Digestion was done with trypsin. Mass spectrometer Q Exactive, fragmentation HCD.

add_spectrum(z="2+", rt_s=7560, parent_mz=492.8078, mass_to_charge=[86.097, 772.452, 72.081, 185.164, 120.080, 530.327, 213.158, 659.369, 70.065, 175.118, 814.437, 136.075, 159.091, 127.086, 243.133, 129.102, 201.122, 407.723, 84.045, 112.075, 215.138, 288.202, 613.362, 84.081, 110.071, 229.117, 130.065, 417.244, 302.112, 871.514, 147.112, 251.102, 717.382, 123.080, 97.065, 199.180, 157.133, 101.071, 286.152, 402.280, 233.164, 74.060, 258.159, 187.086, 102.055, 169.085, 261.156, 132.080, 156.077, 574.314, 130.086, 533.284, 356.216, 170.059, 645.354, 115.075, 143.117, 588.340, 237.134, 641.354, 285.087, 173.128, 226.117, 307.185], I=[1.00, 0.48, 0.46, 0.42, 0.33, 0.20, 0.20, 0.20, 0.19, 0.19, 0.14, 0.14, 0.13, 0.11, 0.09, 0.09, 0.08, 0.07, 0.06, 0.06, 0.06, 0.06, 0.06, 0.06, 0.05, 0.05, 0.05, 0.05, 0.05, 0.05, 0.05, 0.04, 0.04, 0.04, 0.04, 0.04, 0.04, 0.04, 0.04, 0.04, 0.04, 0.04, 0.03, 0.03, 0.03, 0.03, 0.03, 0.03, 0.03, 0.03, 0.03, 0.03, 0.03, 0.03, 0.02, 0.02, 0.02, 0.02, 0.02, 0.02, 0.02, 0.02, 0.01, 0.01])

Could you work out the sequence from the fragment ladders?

Charge 2+ and m/z 492.8078 put the neutral mass of the precursor at 983.601 Da.

y ions: C-terminus first, starting mass water plus a proton (19.018):
y1 175.118: +156.100 = R
y3 417.244: +242.126 = a gap that may be E + L/I, or K + N (this step gives no order)
y4 530.327: +113.083 = L/I
y5 659.369: +129.042 = E
y6 772.452: +113.083 = L/I
y7 871.514: +99.062 = V
Last y -> MH+ (whole peptide): 113.09 = L/I

From these steps alone: LVLEL[gap 242.126]R. Each L may be isoleucine.

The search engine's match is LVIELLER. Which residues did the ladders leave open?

LE weighs 242.127, for the gap of 242.126.
Its calculated mass is 983.602 Da, and the precursor gives 983.601.

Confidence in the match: 0.99
Peak annotations:
72.081  V immonium
84.045  E-H2O immonium
86.097  L/I immonium
102.055  E immonium
175.118  y1
185.164  a2
213.158  b2
215.138  internal IE-CO
243.133  internal IE
286.152  y2-H2O
356.216  internal IEL
417.244  y3
530.327  y4
641.354  y5-H2O
659.369  y5
772.452  y6
871.514  y7
Likely interfering peptide: VWDLFPEADKVR (3+), giving y3 402.280, y5 588.340, y6 717.382, y7 814.437